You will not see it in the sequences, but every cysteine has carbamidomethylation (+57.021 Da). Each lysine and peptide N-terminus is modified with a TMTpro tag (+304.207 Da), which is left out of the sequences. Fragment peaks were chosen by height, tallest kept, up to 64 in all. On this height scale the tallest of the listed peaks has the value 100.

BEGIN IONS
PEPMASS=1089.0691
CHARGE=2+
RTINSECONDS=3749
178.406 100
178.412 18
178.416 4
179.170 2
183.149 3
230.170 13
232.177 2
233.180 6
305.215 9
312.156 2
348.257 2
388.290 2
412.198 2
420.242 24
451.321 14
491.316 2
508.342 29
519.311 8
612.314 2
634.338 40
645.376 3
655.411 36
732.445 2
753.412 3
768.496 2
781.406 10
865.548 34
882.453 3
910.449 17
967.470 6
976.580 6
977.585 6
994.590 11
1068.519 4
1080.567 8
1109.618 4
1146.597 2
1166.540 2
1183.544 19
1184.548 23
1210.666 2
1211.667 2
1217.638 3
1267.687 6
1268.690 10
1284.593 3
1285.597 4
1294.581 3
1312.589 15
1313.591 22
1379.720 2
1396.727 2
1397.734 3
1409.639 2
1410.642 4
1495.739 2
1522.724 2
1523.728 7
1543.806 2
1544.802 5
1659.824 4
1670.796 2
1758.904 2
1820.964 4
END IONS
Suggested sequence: DVDFEGTDEPIFGK (near certain)
Mods: only the fixed ones
Matched intensity: 63%
Bonds covered: 13 of 13
Source protein: Exosome RNA helicase MTR4 (MTREX, P42285)
Residues: 65-78
Precursor neutral mass: 2176.124 Da
Residues whose order the peaks leave open: none
What each peak is:
mz,ion
451.321,y1
508.342,y2
655.411,y3
768.496,y4
865.548,y5
994.590,y6
1109.618,y7
1210.666,y8
1267.687,y9
1396.727,y10
1543.806,y11
420.242,b1
519.311,b2
634.338,b3
781.406,b4
910.449,b5
967.470,b6
1068.519,b7
1183.544,b8
1312.589,b9
1409.639,b10
1522.724,b11
976.580,y6-H2O
1294.581,b9-H2O
491.316,a2
753.412,a4
882.453,a5
1284.593,a9
305.215,intact tag
977.585,y6-H2O 13C
1184.548,b8 13C
1211.667,y8 13C
1285.597,a9 13C
1313.591,b9 13C

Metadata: organism=Homo sapiens. Protein digestion was performed with trypsin. The instrument was Orbitrap Fusion Lumos, and the fragmentation method was HCD.